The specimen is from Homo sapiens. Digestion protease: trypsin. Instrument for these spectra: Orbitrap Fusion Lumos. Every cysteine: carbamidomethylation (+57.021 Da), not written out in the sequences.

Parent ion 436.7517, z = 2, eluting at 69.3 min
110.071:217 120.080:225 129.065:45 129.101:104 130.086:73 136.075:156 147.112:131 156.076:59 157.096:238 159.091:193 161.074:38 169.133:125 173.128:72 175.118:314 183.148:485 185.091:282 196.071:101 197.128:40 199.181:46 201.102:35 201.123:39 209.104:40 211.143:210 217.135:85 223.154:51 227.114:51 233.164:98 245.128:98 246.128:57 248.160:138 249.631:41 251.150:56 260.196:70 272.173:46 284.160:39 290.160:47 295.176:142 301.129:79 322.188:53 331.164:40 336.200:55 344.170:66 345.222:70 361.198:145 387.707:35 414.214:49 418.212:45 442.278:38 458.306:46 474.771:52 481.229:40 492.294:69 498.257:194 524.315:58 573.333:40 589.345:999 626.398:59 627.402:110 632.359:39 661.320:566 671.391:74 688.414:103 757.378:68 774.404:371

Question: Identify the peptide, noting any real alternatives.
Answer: SPVPFLGR - 0.98

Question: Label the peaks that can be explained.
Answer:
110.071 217 n/a
120.080 225 immonium F
129.065 45 n/a
129.101 104 n/a
130.086 73 n/a
136.075 156 n/a
147.112 131 n/a
156.076 59 n/a
157.096 238 a2
159.091 193 n/a
161.074 38 n/a
169.133 125 n/a
173.128 72 n/a
175.118 314 y1
183.148 485 n/a
185.091 282 b2
196.071 101 n/a
197.128 40 n/a
199.181 46 n/a
201.102 35 n/a
201.123 39 n/a
209.104 40 n/a
211.143 210 n/a
217.135 85 n/a
223.154 51 n/a
227.114 51 n/a
233.164 98 n/a
245.128 98 n/a
246.128 57 n/a
248.160 138 n/a
249.631 41 n/a
251.150 56 n/a
260.196 70 n/a
272.173 46 n/a
284.160 39 b3
290.160 47 n/a
295.176 142 y5²⁺
301.129 79 n/a
322.188 53 n/a
331.164 40 n/a
336.200 55 y6-NH3²⁺
344.170 66 n/a
345.222 70 y3
361.198 145 n/a
387.707 35 n/a
414.214 49 n/a
418.212 45 n/a
442.278 38 n/a
458.306 46 n/a
474.771 52 n/a
481.229 40 n/a
492.294 69 y4
498.257 194 n/a
524.315 58 n/a
573.333 40 n/a
589.345 999 y5
626.398 59 n/a
627.402 110 n/a
632.359 39 n/a
661.320 566 n/a
671.391 74 y6-NH3
688.414 103 y6
757.378 68 n/a
774.404 371 n/a

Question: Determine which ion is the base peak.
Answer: m/z 589.345 is labelled y5, which refers to the last 5 residues (PFLGR), charge 1+.

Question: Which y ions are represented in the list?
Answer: y1, y3, y4, y5 and y6.

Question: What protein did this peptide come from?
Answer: Sarcosine dehydrogenase, mitochondrial (SARDH, Q9UL12), residues 803 to 810.